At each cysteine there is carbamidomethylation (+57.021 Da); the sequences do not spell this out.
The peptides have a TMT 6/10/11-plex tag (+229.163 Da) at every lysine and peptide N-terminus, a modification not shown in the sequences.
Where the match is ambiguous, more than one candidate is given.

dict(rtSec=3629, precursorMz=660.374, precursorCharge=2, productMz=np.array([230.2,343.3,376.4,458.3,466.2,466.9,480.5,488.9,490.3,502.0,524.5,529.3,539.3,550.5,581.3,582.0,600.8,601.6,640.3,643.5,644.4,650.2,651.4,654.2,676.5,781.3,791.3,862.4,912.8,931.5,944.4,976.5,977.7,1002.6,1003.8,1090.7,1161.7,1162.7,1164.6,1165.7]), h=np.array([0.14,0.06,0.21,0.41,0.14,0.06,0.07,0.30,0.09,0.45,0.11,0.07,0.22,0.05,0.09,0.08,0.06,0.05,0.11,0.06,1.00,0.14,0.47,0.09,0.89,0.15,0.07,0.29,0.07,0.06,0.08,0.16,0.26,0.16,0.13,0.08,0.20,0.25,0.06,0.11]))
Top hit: LDADHYK 99%
Formula: C54[13C]8H96N12[15N]2O17; Theoretical neutral mass: 1318.7287 Da; Explained intensity: 55%; Bonds covered: 6 of 6; Protein: protein disulfide-isomerase (PAPYR_5846, A0ABQ8UI21); Neutral mass: 1318.733 Da; Stretches of unproven order: none
Peaks accounted for: 376.4 -> y(1) | 539.3 -> y(2) | 676.5 -> y(3) | 791.3 -> y(4) | 862.4 -> y(5) | 977.7 -> y(6) | 343.3 -> b(1) | 458.3 -> b(2) | 529.3 -> b(3) | 644.4 -> b(4) | 781.3 -> b(5) | 944.4 -> b(6) | 651.4 -> precursor-H2O²⁺

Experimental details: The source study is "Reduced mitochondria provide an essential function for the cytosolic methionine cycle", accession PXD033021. The sample under study is from Paratrimastix pyriformis. The sample: material: cells; tmt channels: differential centrifugation subcellular fractions (LOPIT). Enzyme used for proteolysis: trypsin. The instrument in this experiment was Orbitrap Fusion; ions were fragmented by CID. Fragment masses are of low resolution, good to about 0.5 m/z.